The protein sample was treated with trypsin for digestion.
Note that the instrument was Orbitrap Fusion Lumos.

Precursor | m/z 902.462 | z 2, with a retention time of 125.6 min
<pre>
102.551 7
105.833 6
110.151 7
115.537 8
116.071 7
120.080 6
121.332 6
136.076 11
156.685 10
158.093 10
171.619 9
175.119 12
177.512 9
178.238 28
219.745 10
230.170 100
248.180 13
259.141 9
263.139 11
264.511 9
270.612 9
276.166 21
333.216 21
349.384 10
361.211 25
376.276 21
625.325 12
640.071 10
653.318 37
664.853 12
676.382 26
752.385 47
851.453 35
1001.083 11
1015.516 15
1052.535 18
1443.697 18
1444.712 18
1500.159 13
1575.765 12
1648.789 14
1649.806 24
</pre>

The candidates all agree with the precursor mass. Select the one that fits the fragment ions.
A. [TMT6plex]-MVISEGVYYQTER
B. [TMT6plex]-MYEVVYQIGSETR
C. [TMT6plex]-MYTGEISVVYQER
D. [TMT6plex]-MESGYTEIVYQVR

The answer is [TMT6plex]-MYEVVYQIGSETR, option B.

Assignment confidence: 0.99
Annotation: 230.170 = tag ion; 752.385 = b(4); 653.318 = b(3); 851.453 = b(5); 361.211 = b(1); 276.166 = y(2); 333.216 = a(1); 1444.712 = y(12) 13C; 1052.535 = y(9); 1443.697 = y(12); 625.325 = a(3); 175.119 = y(1); 136.076 = immonium Y; 158.093 = y(1)-NH3; 259.141 = y(2)-NH3